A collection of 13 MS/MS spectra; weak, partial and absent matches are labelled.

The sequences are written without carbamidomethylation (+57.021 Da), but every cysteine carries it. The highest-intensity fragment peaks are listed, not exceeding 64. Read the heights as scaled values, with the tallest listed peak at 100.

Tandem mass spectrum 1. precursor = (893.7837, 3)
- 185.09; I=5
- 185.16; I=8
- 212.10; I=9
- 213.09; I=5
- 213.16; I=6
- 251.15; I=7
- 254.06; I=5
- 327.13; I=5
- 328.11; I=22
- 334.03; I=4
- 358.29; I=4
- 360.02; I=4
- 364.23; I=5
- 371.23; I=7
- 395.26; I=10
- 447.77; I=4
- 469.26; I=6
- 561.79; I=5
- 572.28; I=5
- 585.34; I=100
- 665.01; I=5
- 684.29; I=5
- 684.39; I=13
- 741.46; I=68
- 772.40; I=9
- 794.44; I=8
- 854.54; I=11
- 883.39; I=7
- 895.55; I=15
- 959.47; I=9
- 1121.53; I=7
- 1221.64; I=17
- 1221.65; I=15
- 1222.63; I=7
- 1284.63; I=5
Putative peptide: VLLSICSLMDDPNPDDPLVPEIAR [about even]
Measured neutral mass: 2678.329 Da
Marked peaks: 585.34 [y5], 684.39 [y6], 447.77 [y8^2], 1221.65 [y11], 213.16 [b2], 395.26 [b4-18], 185.16 [a2], 327.13 [int. DPN], 328.11 [int. DDP]

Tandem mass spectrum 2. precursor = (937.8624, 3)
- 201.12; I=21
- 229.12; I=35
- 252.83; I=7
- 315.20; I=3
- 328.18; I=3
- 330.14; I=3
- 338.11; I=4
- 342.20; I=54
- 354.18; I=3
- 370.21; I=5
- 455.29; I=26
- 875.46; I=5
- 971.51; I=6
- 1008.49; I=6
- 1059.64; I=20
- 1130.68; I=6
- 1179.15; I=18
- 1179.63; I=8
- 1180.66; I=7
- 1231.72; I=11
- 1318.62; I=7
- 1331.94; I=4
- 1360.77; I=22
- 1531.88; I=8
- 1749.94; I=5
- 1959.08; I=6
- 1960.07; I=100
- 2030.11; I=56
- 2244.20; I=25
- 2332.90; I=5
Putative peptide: DLLLLDVAPLSMGIETAGGVMSVLIKR [highly likely]
Matched intensity: 62%
Protein: Uncharacterized protein (NEMVEDRAFT_v1g189485, A7SG65)
Taxon: Nematostella vectensis
Measured neutral mass: 2810.565 Da
Marked peaks: 1059.64 [y10], 1130.68 [y11], 1231.72 [y12], 1360.77 [y13], 1959.08 [y19], 2030.11 [y20], 2244.20 [y22], 1179.15 [y23^2], 229.12 [b2], 342.20 [b3], 455.29 [b4], 201.12 [a2], 328.18 [int. LDV]

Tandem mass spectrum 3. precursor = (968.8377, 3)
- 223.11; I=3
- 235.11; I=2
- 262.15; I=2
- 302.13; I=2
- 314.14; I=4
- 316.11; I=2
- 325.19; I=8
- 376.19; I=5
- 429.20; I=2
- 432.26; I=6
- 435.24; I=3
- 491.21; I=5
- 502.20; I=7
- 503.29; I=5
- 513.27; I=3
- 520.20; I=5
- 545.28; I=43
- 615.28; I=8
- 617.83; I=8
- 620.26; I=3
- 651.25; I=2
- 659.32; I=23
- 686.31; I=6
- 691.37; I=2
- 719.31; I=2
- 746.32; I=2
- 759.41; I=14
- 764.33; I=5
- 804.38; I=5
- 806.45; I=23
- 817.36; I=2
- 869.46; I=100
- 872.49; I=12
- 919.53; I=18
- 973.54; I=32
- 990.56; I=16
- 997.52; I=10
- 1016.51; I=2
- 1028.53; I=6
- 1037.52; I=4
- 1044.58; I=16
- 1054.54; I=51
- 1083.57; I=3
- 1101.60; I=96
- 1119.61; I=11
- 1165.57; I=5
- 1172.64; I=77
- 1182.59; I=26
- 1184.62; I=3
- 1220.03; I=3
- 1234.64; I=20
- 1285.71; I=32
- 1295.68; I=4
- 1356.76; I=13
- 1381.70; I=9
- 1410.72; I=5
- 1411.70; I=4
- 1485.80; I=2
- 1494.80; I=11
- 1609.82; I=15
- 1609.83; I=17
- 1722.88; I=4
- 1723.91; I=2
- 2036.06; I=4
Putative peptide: AIDRGPPVLAEDFLDIQGQPINPWSR [almost certain]
Matched intensity: 67%
Protein: Vacuolar proton pump subunit B (NEMVEDRAFT_v1g99968, A7S0L1)
Taxon: Nematostella vectensis
Measured neutral mass: 2903.491 Da
Marked peaks: 262.15 [y2], 545.28 [y4], 659.32 [y5], 869.46 [y7], 435.24 [y7^2], 997.52 [y8], 1054.54 [y9], 1182.59 [y10], 1295.68 [y11], 1410.72 [y12], 513.27 [b5], 806.45 [b8], 919.53 [b9], 990.56 [b10], 1119.61 [b11], 1234.64 [b12], 617.83 [b12^2], 1381.70 [b13], 691.37 [b13^2], 1494.80 [b14], 1609.82 [b15], 1722.88 [b16], 2036.06 [b19], 1037.52 [y9-17], 1165.57 [y10-17], 973.54 [b10-17], 1101.60 [b11-18], 314.14 [int. QGQ], 316.11 [int. AED], 325.19 [int. PIN], 376.19 [int. DFL], 491.21 [int. DFLD]

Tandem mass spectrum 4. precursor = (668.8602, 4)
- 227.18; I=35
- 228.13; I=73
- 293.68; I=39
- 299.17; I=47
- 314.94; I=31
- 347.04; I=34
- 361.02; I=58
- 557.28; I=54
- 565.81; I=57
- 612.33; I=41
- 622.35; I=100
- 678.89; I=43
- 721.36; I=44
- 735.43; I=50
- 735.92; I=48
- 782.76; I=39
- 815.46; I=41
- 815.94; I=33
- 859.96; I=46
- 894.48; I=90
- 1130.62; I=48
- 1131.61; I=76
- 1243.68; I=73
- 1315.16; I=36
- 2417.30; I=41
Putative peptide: INAITAATEASCLILSVDETIKNPK [highly likely]
Matched intensity: 51%
Protein: T-complex protein 1 subunit eta (NEMVEDRAFT_v1g238513, A7RIF0)
Taxon: Nematostella vectensis
Measured neutral mass: 2671.412 Da
Marked peaks: 1130.62 [y10], 565.81 [y10^2], 1243.68 [y11], 622.35 [y11^2], 678.89 [y12^2], 735.43 [y13^2], 815.46 [y14^2], 894.48 [y16^2], 228.13 [b2], 299.17 [b3], 227.18 [int. LI]

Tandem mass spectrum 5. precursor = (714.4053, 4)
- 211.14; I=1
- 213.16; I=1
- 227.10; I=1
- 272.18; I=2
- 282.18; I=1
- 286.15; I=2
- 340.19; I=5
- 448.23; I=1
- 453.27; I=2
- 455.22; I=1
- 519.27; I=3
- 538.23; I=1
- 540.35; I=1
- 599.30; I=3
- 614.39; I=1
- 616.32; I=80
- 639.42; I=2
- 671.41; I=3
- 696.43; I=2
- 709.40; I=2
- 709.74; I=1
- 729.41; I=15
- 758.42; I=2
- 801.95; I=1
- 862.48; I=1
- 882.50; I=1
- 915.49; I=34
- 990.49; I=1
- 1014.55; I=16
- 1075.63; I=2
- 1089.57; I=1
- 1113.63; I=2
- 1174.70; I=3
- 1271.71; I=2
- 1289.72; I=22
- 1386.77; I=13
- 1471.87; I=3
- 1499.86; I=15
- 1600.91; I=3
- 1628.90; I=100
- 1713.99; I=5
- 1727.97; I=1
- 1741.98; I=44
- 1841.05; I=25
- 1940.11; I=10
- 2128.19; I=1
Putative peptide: KAQLVVIAHDVDPIEIVVWLPALCR [almost certain]
Matched intensity: 95%
Protein: 60S ribosomal protein L7a (NEMVEDRAFT_v1g236492, A7RN14)
Taxon: Nematostella vectensis
Measured neutral mass: 2853.592 Da
Marked peaks: 448.23 [y3], 519.27 [y4], 616.32 [y5], 729.41 [y6], 915.49 [y7], 1014.55 [y8], 1113.63 [y9], 540.35 [b5], 639.42 [b6], 1075.63 [b10], 1174.70 [b11], 1289.72 [b12], 1386.77 [b13], 1499.86 [b14], 1628.90 [b15], 1741.98 [b16], 1841.05 [b17], 1940.11 [b18], 709.40 [b19^3], 599.30 [y5-17], 1271.71 [b12-18], 1471.87 [a14], 1600.91 [a15], 1713.99 [a16], 211.14 [int. PI], 213.16 [int. LV], 282.18 [int. LPA], 286.15 [int. VW], 340.19 [int. PIE], 453.27 [int. PIEI]

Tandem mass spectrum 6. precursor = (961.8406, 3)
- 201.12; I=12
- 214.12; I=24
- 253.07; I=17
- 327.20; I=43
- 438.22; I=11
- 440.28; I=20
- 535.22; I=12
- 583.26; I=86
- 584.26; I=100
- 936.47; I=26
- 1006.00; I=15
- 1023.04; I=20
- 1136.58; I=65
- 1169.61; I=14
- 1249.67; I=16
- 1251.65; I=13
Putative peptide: NVLIFDLGGGTFDVSVLSIEDGIFEVK [about even]
Measured neutral mass: 2882.500 Da
Marked peaks: 936.47 [y8], 1136.58 [y10], 1249.67 [y11], 214.12 [b2], 327.20 [b3], 440.28 [b4]

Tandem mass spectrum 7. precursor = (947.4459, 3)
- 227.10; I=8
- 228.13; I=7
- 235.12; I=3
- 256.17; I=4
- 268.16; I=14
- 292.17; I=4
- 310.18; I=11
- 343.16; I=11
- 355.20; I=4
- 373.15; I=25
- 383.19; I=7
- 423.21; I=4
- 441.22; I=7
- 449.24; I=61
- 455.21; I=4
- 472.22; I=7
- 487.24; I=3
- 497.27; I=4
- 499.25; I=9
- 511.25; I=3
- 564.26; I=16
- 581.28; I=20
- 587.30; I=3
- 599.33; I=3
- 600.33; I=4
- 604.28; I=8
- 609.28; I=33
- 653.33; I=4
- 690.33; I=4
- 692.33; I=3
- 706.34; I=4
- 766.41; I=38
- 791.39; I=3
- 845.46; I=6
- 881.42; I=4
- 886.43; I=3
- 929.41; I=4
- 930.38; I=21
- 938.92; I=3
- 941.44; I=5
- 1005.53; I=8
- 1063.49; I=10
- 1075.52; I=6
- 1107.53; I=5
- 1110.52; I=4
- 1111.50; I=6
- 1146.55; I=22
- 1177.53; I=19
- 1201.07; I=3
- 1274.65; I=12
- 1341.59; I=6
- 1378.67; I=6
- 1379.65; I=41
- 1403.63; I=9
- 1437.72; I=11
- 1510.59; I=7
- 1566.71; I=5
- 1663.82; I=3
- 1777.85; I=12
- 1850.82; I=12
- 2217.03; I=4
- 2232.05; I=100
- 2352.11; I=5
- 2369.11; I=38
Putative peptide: GEWVHPEIDNPEYKADDKLYMYK [almost certain]
Matched intensity: 56%
Protein: Calreticulin (NEMVEDRAFT_v1g61368, A7RK57)
Taxon: Nematostella vectensis
Measured neutral mass: 2839.316 Da
Marked peaks: 310.18 [y2], 441.22 [y3], 604.28 [y4], 845.46 [y6], 1075.52 [y8], 1146.55 [y9], 1274.65 [y10], 1437.72 [y11], 1663.82 [y13], 1777.85 [y14], 2232.05 [y18], 2369.11 [y19], 373.15 [b3], 472.22 [b4], 609.28 [b5], 706.34 [b6], 1063.49 [b9], 1177.53 [b10], 1403.63 [b12], 1566.71 [b13], 292.17 [y2-18], 1107.53 [y18-18^2], 2352.11 [y19-17], 1110.52 [b19-17^2], 581.28 [a5], 941.44 [prec-18^3], 227.10 [int. PE], 235.12 [int. HP], 343.16 [int. IDN], 423.21 [int. WVH], 455.21 [int. PEID]

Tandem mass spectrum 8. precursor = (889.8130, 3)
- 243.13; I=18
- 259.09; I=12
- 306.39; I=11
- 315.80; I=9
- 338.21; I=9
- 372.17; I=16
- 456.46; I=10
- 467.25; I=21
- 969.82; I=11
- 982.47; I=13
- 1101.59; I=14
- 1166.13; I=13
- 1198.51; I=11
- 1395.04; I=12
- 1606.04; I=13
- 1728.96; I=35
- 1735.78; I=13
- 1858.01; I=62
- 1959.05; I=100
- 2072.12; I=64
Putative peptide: [-17.0265]-QIIEELTELPVVVELASDFLDRR [highly likely]
Matched intensity: 72%
Protein: glutamine--fructose-6-phosphate transaminase (isomerizing) (NEMVEDRAFT_v1g175439, A7SXV0)
Taxon: Nematostella vectensis
Measured neutral mass: 2666.417 Da
Marked peaks: 1728.96 [y15], 1858.01 [y16], 1959.05 [y17], 2072.12 [y18], 338.21 [b3], 467.25 [b4], 243.13 [int. IE], 259.09 [int. EE], 372.17 [int. IEE]

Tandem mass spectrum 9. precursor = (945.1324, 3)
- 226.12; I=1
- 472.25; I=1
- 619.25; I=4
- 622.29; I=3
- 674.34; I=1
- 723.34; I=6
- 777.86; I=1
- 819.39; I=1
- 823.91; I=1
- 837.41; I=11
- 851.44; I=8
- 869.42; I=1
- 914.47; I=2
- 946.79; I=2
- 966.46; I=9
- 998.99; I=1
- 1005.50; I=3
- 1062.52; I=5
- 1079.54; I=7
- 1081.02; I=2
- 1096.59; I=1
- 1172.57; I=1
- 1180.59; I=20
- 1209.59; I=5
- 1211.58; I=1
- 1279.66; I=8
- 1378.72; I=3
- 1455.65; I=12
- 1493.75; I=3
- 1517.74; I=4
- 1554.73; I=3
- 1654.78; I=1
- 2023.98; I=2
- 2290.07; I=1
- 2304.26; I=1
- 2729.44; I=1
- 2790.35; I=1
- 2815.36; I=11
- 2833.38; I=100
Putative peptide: VRTDTTYPAGFMDVVTIDKTGENFR [almost certain]
Matched intensity: 87%
Protein: 40S ribosomal protein S4 (NEMVEDRAFT_v1g173646, A7SRV8)
Taxon: Nematostella vectensis
Measured neutral mass: 2832.375 Da
Marked peaks: 622.29 [y5], 723.34 [y6], 851.44 [y7], 966.46 [y8], 1079.54 [y9], 1180.59 [y10], 1279.66 [y11], 1378.72 [y12], 1493.75 [y13], 998.99 [y18^2], 472.25 [b4], 674.34 [b6], 837.41 [b7], 1005.50 [b9], 1062.52 [b10], 1209.59 [b11], 1455.65 [b13], 1554.73 [b14], 777.86 [b14^2], 1172.57 [y21-18^2], 819.39 [b7-18], 2833.38 [prec], 226.12 [int. PAG], 619.25 [int. PAGFMD]

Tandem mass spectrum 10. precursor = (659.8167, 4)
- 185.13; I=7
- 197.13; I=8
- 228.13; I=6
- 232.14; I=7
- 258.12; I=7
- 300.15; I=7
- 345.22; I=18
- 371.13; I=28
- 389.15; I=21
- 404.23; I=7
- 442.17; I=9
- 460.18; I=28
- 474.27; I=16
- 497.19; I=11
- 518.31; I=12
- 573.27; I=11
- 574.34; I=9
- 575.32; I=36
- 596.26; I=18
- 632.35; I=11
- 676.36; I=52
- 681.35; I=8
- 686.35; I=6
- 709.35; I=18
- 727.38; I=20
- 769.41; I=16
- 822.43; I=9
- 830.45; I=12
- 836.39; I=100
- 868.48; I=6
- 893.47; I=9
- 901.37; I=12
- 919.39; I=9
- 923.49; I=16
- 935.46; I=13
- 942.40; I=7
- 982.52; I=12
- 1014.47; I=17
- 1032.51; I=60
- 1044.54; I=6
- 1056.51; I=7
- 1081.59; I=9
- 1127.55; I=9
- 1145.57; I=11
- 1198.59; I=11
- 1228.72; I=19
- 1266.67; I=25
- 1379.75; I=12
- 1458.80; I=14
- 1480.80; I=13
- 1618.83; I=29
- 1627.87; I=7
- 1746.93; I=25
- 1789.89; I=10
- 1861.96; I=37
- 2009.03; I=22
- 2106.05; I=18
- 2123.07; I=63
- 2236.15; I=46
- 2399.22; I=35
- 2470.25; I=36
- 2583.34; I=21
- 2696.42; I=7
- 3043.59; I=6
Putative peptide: DSWAILFSHPADYTPVCTTELGR [almost certain]
Matched intensity: 35%
Protein: Thioredoxin domain-containing protein (NEMVEDRAFT_v1g234225, A7RMT9)
Taxon: Nematostella vectensis
Measured neutral mass: 2635.238 Da
Marked peaks: 232.14 [y2], 345.22 [y3], 474.27 [y4], 575.32 [y5], 676.36 [y6], 836.39 [y7], 935.46 [y8], 1032.51 [y9], 389.15 [b3], 460.18 [b4], 573.27 [b5], 686.35 [b6], 371.13 [b3-18], 442.17 [b4-18], 300.15 [int. ELG]

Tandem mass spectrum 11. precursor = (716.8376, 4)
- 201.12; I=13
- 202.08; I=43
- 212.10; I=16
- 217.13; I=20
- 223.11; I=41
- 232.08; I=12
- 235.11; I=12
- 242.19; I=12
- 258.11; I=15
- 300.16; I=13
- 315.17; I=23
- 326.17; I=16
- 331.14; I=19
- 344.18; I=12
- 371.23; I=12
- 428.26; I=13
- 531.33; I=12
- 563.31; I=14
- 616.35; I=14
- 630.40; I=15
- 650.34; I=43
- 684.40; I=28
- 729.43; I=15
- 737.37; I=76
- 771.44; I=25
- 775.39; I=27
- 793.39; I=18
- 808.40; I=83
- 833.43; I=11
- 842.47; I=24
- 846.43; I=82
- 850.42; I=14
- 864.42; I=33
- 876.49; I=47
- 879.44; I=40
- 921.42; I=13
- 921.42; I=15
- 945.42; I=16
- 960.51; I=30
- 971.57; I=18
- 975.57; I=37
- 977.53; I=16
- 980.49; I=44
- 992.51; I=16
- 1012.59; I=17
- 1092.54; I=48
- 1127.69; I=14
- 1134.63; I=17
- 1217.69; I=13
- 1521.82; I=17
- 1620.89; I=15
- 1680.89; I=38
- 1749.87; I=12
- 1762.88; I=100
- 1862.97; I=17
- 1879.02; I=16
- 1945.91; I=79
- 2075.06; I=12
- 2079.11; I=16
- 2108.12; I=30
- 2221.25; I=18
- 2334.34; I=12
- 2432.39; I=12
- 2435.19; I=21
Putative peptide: EKLCYVALDFEQEMQTAASSSSIEK [about even] or EKLCYVALDFEQEMQTAASSSSLEK [about even]
The sequence fits with Ile and with Leu.
Measured neutral mass: 2863.321 Da
Marked peaks, taking the likeliest candidate: 563.31 [y5], 650.34 [y6], 737.37 [y7], 808.40 [y8], 879.44 [y9], 980.49 [y10], 371.23 [b3], 793.39 [b6], 864.42 [b7], 1092.54 [b9], 775.39 [b6-18], 846.43 [b7-18], 300.16 [int. ALD]

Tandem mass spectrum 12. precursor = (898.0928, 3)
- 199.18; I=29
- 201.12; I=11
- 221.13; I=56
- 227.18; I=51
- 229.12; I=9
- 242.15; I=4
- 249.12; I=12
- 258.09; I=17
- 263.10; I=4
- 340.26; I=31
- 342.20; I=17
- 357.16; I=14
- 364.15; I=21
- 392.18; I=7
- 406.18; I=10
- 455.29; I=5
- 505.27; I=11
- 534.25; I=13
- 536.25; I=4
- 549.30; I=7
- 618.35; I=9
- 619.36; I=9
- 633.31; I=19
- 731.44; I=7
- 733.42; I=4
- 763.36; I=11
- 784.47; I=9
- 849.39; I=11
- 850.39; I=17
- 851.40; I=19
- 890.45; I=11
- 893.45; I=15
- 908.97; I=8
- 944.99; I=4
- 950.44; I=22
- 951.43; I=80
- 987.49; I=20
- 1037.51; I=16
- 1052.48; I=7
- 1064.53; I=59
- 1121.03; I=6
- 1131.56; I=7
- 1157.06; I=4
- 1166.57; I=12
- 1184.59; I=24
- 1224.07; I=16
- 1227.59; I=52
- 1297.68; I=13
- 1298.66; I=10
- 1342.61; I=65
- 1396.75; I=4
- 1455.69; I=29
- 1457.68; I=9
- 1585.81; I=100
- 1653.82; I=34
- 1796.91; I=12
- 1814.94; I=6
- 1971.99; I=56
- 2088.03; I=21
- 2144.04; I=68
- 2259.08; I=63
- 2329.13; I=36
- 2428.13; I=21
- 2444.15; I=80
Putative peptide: TFDANGDGTIDFREFICALSVTSR [highly likely]
Matched intensity: 34%
Measured neutral mass: 2691.257 Da
Marked peaks: 549.30 [y5], 733.42 [y7], 893.45 [y8], 1585.81 [y13], 1971.99 [y17], 2144.04 [y19], 2329.13 [y21], 2444.15 [y22], 249.12 [b2], 364.15 [b3], 633.31 [y11-17^2], 1796.91 [y15-17], 1121.03 [y20-17^2], 221.13 [a2]

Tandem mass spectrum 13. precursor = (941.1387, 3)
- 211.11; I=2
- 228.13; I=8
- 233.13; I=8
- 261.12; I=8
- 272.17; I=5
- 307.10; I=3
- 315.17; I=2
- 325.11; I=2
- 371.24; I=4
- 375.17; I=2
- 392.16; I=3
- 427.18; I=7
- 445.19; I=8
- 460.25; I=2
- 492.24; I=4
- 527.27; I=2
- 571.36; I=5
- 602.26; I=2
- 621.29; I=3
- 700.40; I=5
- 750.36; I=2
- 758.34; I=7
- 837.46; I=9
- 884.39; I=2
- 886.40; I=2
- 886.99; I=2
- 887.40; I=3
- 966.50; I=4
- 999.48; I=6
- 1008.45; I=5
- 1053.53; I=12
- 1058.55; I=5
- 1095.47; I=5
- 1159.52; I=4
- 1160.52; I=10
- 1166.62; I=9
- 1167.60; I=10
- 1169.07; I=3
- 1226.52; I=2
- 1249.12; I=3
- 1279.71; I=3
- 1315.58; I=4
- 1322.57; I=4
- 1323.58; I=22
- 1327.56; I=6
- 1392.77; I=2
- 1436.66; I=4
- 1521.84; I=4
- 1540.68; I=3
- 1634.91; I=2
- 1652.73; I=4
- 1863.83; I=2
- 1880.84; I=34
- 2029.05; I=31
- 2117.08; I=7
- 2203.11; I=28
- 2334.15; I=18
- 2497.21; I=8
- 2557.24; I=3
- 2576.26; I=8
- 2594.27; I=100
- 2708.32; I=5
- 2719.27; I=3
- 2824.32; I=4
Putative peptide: INPYMSSPCHIELILSEHETVVPR [almost certain]
Matched intensity: 64%
Protein: Large ribosomal subunit protein uL22 (NEMVEDRAFT_v1g162224, A7RSF0)
Taxon: Nematostella vectensis
Measured neutral mass: 2820.394 Da
Marked peaks: 272.17 [y2], 371.24 [y3], 571.36 [y5], 700.40 [y6], 837.46 [y7], 966.50 [y8], 1053.53 [y9], 527.27 [y9^2], 1166.62 [y10], 1279.71 [y11], 1392.77 [y12], 1521.84 [y13], 1634.91 [y14], 2029.05 [y17], 1058.55 [y18^2], 2203.11 [y19], 2334.15 [y20], 1167.60 [y20^2], 2497.21 [y21], 1249.12 [y21^2], 2594.27 [y22], 2708.32 [y23], 228.13 [b2], 2576.26 [y22-18], 211.11 [b2-17], 602.26 [b5-17], 233.13 [int. PY-28], 261.12 [int. PY], 375.17 [int. NPY], 392.16 [int. PYM], 750.36 [int. PCHIEL]

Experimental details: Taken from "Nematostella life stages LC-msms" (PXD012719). This one is from Nematostella vectensis. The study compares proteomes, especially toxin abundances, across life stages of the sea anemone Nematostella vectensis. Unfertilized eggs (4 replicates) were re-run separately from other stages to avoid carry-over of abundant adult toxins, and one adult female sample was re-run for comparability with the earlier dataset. Peptides were generated by digestion with trypsin. Mass spectrometer: Q Exactive. Fragment m/z values are singly charged equivalents where a charge could be assigned, and as recorded otherwise.